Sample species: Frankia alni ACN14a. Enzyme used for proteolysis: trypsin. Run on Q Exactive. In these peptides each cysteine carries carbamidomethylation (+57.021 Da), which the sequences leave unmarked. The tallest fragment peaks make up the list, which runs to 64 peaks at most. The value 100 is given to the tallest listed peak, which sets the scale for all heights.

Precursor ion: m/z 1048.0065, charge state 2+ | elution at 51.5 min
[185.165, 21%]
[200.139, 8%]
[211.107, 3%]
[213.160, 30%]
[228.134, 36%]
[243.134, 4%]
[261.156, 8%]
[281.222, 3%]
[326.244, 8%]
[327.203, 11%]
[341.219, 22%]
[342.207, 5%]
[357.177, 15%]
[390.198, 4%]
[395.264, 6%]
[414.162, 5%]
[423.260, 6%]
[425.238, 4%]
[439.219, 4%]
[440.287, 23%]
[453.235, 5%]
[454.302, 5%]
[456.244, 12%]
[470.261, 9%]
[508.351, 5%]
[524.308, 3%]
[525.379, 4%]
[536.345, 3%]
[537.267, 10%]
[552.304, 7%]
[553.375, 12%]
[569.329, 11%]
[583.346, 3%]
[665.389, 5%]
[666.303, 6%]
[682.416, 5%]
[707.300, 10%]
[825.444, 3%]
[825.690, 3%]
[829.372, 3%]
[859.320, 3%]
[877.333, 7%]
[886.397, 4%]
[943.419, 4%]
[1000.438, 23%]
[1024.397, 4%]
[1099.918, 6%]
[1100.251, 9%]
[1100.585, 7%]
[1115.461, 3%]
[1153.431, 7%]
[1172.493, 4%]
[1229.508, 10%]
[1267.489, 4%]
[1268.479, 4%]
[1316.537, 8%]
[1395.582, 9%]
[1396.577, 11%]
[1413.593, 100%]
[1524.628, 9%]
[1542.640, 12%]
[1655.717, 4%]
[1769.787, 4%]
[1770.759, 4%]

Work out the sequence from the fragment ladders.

The precursor at m/z 1048.0065 with charge 2+ has a neutral mass of 2093.998 Da.

The y series is read from the C-terminus and starts from water plus a proton (19.018):
y2 261.156: +242.138 = a gap consistent with E + L/I, or K + N
y3 390.198: +129.042 = E
y4 537.267: +147.069 = F
y5 666.303: +129.036 = E
y6 829.372: +163.069 = Y
y7 886.397: +57.025 = G
y8 943.419: +57.022 = G
y9 1000.438: +57.019 = G
y10 1115.461: +115.023 = D
y11 1172.493: +57.032 = G
y12 1229.508: +57.015 = G
y13 1316.537: +87.029 = S
y14 1413.593: +97.056 = P
y15 1542.640: +129.047 = E
y16 1655.717: +113.077 = L/I
Last y -> MH+ (whole peptide): 439.29 = a gap that this step does not resolve

b ladder as read from the N-terminus, with a proton (1.007) as the base:
b2 213.160: +212.153 = a gap consistent with L/I + V
b3 326.244: +113.084 = L/I
b4 440.287: +114.043 = N
b5 553.375: +113.088 = L/I
b6 682.416: +129.041 = E

Combined: <212.153>LNLEPSGGDGGGYEFE<242.138>. These steps give only the mass of each gap. I and L are not distinguished.

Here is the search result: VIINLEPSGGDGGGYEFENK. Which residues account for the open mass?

VI weighs 212.152, for the gap of 212.153.
NK weighs 242.138, for the gap of 242.138.
The whole peptide comes to 2093.991 Da, against 2093.998 measured.

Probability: 99%
Fragment annotation: 261.156 is y2, 390.198 is y3, 537.267 is y4, 666.303 is y5, 829.372 is y6, 886.397 is y7, 943.419 is y8, 1000.438 is y9, 1115.461 is y10, 1172.493 is y11, 1229.508 is y12, 1316.537 is y13, 1413.593 is y14, 707.300 is y14^2, 1542.640 is y15, 1655.717 is y16, 213.160 is b2, 326.244 is b3, 440.287 is b4, 553.375 is b5, 682.416 is b6, 1395.582 is y14-H2O, 1396.577 is y14-NH3, 1524.628 is y15-H2O, 423.260 is b4-NH3, 536.345 is b5-NH3, 665.389 is b6-NH3, 185.165 is a2, 525.379 is a5, 200.139 is int(IN-CO), 228.134 is int(IN), 243.134 is int(LE), 341.219 is int(IIN), 357.177 is int(NLE), 414.162 is int(PSGGD), 454.302 is int(IINL), 470.261 is int(INLE)